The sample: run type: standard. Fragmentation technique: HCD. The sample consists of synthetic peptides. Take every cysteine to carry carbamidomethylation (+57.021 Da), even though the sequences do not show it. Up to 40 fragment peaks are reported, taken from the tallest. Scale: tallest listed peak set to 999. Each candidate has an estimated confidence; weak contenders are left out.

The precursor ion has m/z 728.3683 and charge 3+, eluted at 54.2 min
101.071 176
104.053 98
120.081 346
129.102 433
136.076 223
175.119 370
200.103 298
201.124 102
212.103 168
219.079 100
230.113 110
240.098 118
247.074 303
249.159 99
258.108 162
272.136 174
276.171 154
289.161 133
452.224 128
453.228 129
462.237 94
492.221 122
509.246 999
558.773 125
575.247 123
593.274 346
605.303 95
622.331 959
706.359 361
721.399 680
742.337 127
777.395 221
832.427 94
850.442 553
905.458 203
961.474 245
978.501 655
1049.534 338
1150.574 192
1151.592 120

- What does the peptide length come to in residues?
  19 residues long.

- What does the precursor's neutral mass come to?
  2182.083 Da, from (m/z − 1.00728) × 3.

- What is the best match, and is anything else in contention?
  MDFKAIAQQTAQEVLGYNR
Reliability: very high, 99%
Alternatives: none close

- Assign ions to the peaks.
  175.119 y1 +R; 289.161 y2 +N; 452.224 y3 +Y; 509.246 y4 +G; 622.331 y5 +L; 721.399 y6 +V; 850.442 y7 +E; 978.501 y8 +Q; 1049.534 y9 +A; 1150.574 y10 +T; 247.074 b2 +MD; 593.274 b5 +FKA; 706.359 b6 +I; 777.395 b7 +A; 905.458 b8 +Q; 453.228 b8^2; 272.136 y2-17; 492.221 y4-17; 605.303 y5-17; 832.427 y7-18; 961.474 y8-17; 558.773 b10-18^2; 219.079 a2; 200.103 int AQ; 212.103 int QT-18; 230.113 int QT; 240.098 int QE-18; 258.108 int QE; 276.171 int FK; 462.237 int DFKA; 101.071 Imm-Q; 104.053 Imm-M; 120.081 Imm-F; 136.076 Imm-Y

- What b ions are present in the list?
  b2, b5, b6, b7 and b8.

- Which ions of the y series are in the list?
  y1, y2, y3, y4, y5, y6, y7, y8, y9 and y10.

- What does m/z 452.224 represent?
  Ion y3 is the peak at m/z 452.224: the last 3 residues (YNR), charge 1+.